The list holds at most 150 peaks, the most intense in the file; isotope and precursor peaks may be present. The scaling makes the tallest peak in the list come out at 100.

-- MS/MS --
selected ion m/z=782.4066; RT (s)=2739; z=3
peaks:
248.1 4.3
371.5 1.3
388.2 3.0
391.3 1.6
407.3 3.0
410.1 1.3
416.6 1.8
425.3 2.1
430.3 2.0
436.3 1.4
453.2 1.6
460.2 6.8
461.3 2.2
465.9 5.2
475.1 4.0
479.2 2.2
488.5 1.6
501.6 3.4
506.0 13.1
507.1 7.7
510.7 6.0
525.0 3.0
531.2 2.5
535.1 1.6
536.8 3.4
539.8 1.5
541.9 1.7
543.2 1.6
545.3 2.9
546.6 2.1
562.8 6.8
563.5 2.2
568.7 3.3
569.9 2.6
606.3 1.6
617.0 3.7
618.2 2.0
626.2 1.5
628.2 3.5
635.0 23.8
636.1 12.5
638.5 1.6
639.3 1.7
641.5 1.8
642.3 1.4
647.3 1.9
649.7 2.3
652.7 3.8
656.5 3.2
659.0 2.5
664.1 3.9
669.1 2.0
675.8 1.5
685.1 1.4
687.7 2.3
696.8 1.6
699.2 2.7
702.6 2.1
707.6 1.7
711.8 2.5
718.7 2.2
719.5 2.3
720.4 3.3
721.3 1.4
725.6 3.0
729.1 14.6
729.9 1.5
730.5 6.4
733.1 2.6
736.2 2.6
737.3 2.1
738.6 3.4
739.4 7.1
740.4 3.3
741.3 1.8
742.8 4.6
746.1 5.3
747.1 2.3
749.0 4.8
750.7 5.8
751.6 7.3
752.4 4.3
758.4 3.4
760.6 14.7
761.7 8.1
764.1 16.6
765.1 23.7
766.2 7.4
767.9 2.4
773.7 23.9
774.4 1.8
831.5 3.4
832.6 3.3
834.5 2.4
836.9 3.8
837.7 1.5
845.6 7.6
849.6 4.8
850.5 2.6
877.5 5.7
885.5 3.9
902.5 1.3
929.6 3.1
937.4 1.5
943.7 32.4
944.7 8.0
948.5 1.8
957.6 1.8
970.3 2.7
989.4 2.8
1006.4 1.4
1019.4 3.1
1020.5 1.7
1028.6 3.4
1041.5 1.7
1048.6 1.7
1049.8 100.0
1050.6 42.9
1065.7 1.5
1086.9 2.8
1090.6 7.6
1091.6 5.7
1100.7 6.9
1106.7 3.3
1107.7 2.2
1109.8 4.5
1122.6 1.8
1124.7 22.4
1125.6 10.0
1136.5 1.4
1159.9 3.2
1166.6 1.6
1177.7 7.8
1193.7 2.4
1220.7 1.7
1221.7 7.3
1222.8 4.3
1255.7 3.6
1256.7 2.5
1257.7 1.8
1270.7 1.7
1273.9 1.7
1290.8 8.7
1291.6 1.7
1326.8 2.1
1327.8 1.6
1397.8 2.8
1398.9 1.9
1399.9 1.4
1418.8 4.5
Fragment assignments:
mz,ion
248.1,y2 +TK
460.2,y4 +PD
656.5,y6 +PV
1124.7,y10
1255.7,y11 +M
1326.8,y12 +A
1397.8,y13 +A
749.0,y14²⁺ +V
849.6,b9
1019.4,b11 +VA
1090.6,b12 +A
1221.7,b13 +M
943.7,b19²⁺
1049.8,b21²⁺ +PD
729.1,y21-H2O³⁺
461.3,y4+i
850.5,b9+i
1020.5,b11+i
1091.6,b12+i
1125.6,y10+i
1222.8,b13+i
1256.7,y11+i
1327.8,y12+i
1398.9,y13+i
Rank 1: AAARGGYTTVAAMPNTRPVPDTK (prob. 0.90)
Mods: none | Calculated monoisotopic mass: 2344.1958 Da | Precursor error: +0.9 ppm | Matched intensity: 32% | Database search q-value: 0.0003 | Protein: Dihydroorotase (pyrC, P25995) | Protein's organism: Bacillus subtilis | Precursor neutral mass: 2344.198 Da | Residues the ladder does not order: A1-T9, P14-R17, P18-V19, P20-D21, T22-K23

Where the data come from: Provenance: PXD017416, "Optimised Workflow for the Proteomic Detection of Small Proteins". Organism: Bacillus subtilis subsp. subtilis str. 168. Sample details: strain: 168 trp+; material: cells; extract: Lys-C digest; method: LTQ Orbitrap Elite, CID. Fragmentation technique: CID. Fragment masses are of low resolution, good to about 0.5 m/z.